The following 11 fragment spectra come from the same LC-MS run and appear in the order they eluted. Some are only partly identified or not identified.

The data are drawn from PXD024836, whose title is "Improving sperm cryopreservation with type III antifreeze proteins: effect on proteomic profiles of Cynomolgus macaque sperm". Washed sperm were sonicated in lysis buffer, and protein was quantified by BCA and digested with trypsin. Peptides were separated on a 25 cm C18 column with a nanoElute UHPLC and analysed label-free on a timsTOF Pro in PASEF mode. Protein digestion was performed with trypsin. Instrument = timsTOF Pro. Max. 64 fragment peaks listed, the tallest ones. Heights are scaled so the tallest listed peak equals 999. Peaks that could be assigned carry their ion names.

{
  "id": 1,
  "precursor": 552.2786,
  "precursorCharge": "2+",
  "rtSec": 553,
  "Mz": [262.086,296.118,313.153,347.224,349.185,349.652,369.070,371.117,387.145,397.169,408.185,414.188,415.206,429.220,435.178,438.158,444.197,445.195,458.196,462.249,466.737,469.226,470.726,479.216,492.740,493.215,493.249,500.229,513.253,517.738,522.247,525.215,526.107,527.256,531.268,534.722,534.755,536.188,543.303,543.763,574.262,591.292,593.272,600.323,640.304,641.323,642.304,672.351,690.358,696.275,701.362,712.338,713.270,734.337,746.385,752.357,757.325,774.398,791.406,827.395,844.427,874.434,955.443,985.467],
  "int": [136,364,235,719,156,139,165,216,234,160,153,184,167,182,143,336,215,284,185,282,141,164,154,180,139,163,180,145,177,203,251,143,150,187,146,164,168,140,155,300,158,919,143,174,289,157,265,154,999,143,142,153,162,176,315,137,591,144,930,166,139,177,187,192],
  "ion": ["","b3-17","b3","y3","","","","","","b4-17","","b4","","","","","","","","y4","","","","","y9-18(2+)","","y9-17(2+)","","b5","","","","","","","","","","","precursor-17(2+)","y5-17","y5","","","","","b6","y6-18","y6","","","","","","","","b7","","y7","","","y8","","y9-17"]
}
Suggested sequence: TQT(-h2o)TVEDLSK
Chance of being right: 0.80
Next best: T(-h2o)QTTVEDLSK (prob. 0.05)
Localization is not certain.

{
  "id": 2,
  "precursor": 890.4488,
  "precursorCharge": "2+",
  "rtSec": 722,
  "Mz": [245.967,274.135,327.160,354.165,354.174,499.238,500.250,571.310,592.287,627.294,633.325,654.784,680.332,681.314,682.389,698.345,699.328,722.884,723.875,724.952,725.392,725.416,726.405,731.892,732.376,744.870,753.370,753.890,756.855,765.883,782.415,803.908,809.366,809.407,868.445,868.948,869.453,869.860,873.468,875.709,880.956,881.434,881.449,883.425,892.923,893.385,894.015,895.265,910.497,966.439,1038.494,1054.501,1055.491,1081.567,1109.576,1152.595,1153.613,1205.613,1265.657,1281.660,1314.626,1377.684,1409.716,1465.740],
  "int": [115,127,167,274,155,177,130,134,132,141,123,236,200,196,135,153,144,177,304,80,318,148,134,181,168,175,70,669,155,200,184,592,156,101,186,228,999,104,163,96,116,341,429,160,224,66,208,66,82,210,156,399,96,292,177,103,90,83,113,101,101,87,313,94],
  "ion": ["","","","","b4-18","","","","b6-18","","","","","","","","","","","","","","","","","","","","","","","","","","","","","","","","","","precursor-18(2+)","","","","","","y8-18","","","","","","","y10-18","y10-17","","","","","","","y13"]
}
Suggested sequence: EGKGTHELRPDTVGQR
Chance of being right: 0.30
Next best: TPKGETAPGGGTARVDHK via the M+1 peak (prob. 0.15)
The evidence is split between these peptides.

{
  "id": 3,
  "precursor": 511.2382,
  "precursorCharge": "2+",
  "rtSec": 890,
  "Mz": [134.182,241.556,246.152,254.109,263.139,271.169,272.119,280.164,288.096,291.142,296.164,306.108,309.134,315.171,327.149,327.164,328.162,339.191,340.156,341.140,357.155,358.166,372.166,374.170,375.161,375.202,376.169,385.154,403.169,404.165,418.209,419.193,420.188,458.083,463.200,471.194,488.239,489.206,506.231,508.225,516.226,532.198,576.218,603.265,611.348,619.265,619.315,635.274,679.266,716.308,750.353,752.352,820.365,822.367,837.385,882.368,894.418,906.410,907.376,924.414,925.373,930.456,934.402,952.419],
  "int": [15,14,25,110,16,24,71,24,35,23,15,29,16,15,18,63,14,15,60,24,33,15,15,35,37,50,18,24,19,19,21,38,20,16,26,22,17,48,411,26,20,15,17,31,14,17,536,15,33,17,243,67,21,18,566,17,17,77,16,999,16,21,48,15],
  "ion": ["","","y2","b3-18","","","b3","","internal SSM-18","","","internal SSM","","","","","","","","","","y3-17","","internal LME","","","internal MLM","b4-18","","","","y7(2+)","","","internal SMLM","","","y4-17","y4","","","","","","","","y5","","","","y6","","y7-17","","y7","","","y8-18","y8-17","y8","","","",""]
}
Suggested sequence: PSSMLMEAR
Chance of being right: 0.99
Next best: -
Modifications: none
Precursor mass error: -11.1 ppm

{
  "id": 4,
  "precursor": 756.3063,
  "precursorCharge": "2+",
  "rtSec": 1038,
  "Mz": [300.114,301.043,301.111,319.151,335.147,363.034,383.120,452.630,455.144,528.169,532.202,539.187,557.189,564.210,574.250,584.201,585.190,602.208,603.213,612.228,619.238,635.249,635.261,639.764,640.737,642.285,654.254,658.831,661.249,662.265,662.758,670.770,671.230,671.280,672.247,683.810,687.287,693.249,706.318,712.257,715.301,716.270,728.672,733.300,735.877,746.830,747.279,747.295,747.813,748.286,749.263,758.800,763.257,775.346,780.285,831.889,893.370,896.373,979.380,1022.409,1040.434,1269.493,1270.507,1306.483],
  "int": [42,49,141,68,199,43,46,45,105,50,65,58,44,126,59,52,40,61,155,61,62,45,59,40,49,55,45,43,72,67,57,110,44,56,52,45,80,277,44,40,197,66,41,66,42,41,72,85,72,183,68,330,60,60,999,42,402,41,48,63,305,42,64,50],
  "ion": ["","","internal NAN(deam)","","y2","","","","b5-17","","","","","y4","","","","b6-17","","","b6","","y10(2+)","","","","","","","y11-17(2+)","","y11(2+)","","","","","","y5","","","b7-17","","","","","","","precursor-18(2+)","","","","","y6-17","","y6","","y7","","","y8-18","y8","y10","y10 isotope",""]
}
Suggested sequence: GNAN(deam)NFLSENDC(cam)R
Chance of being right: 0.75
Next best: GNANN(deam)FLSENDC(cam)R (prob. 0.15); GN(deam)ANNFLSENDC(cam)R (prob. 0.05)
Localization is not certain.

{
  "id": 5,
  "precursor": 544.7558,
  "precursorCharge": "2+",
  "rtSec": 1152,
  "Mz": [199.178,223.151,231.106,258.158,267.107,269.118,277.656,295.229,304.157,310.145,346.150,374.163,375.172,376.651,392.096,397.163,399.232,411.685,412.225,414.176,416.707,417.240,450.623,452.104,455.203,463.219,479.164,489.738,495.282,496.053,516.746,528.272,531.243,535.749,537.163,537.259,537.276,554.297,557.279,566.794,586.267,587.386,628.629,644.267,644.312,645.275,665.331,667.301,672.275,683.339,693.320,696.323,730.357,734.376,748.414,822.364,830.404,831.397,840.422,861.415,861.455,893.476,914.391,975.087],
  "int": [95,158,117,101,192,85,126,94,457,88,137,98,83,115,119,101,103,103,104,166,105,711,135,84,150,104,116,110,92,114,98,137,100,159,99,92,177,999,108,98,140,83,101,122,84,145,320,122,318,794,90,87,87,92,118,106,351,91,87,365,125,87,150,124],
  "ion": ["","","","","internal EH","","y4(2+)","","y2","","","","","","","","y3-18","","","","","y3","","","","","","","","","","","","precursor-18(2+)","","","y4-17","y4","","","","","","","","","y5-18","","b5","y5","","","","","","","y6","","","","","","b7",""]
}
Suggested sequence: (pyro)-EFFEHIER
Chance of being right: 0.70
Next best: -

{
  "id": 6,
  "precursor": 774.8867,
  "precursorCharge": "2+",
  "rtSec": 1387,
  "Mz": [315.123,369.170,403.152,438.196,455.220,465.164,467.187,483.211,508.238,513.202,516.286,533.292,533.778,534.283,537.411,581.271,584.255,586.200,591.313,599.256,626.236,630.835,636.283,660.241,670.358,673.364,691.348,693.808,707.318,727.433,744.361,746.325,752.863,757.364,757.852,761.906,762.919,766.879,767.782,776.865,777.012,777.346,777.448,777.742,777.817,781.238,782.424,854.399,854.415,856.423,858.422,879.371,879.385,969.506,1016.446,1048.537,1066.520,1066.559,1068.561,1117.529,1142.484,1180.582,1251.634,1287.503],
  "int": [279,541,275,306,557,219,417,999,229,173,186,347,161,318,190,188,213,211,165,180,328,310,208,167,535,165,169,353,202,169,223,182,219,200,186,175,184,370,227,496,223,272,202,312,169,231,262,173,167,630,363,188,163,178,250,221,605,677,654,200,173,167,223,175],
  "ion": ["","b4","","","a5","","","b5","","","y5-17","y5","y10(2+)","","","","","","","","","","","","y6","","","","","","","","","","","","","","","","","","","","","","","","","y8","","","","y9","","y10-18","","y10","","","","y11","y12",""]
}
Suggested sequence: PAEANPLADHVSATR
Chance of being right: 0.85
Next best: -
Modifications: none
Precursor mass error: -6.7 ppm

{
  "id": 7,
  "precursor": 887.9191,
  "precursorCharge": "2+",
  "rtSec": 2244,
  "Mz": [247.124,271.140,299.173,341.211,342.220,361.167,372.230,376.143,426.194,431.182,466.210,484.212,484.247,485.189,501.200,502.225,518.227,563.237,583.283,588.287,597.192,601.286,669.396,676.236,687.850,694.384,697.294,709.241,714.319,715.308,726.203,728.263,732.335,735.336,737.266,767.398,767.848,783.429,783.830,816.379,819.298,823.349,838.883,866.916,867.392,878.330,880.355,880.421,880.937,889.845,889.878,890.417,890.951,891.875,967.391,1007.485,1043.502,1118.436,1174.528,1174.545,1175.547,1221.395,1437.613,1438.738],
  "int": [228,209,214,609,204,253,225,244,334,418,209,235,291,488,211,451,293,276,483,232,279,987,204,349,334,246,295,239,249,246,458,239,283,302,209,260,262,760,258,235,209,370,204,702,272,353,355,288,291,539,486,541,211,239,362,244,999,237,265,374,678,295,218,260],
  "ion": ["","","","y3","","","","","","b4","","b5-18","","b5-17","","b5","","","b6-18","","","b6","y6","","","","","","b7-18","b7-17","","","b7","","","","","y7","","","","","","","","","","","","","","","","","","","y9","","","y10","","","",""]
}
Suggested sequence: SGK(carb)DAVMEMNSIQPPK
Chance of being right: 0.40
Next best: -

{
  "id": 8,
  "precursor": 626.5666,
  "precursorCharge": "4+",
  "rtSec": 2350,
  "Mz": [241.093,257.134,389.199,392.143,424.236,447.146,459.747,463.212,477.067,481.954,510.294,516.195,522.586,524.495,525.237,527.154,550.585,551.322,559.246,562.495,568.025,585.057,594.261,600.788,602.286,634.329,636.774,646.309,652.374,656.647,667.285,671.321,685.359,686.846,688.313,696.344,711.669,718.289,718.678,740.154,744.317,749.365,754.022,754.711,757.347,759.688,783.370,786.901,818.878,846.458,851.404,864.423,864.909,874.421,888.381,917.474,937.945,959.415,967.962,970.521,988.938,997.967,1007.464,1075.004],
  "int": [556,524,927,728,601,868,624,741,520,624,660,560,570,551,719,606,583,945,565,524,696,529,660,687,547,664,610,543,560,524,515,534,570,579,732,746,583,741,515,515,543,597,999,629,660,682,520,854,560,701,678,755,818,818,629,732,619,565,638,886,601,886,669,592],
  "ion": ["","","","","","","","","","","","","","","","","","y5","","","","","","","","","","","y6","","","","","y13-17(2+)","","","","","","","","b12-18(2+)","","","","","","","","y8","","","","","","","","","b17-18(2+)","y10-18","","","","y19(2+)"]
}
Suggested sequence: IIQFQFHEALC(cam)QAAGHTGPLHK
Chance of being right: 0.45
Next best: -

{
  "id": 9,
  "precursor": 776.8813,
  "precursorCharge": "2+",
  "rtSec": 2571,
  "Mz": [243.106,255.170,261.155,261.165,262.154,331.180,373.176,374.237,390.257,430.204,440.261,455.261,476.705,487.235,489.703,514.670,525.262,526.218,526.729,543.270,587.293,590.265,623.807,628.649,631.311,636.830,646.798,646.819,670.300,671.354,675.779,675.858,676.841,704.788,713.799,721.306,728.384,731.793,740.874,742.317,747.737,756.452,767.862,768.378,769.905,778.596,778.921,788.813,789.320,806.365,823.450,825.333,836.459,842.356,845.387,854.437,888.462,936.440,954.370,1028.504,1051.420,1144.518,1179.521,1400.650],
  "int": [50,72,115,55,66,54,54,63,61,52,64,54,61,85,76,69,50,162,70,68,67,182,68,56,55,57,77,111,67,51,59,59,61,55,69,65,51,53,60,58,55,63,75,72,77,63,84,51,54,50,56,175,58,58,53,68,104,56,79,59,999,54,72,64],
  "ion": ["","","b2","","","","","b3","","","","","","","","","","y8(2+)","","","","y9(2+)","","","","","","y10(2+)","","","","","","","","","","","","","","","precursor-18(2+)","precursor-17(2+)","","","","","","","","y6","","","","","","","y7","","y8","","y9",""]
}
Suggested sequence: LFLKPEDEDYQR
Chance of being right: 0.75
Next best: -

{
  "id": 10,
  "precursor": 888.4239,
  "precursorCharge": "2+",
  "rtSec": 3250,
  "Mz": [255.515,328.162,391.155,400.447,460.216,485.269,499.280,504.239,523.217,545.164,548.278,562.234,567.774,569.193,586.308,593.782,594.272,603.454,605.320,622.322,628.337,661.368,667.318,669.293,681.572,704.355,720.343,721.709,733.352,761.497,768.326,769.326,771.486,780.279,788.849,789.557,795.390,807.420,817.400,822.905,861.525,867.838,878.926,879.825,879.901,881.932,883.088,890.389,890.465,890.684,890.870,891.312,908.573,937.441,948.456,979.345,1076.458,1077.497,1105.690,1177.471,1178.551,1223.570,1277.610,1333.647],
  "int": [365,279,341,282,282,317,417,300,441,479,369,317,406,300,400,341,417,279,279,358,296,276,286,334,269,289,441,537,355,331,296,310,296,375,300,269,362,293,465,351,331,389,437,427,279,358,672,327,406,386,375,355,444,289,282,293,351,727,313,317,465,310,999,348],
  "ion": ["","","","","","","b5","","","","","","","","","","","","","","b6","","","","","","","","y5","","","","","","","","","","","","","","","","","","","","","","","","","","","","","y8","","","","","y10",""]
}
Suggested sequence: NVTALEAC(cam)ALQYYFL
Chance of being right: 0.35
Next best: -

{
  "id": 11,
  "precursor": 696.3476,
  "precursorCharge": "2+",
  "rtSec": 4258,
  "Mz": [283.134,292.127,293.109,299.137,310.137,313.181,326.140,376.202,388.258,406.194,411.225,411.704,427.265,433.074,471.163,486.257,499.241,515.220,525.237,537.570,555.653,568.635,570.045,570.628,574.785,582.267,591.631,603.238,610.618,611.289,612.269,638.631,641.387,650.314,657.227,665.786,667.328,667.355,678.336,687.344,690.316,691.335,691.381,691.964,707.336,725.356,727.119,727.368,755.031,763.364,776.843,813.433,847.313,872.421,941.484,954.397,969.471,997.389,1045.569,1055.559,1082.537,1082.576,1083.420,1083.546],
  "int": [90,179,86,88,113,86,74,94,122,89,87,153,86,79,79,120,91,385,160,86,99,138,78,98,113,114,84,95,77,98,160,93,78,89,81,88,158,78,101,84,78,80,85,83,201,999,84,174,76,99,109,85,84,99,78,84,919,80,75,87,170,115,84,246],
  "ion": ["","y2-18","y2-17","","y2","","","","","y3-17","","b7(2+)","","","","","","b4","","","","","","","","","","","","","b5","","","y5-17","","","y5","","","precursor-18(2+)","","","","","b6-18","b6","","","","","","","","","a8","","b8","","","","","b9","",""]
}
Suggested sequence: HTFEPLPFLQY
Chance of being right: 0.99
Next best: -
Modifications: none
Precursor mass error: -8.3 ppm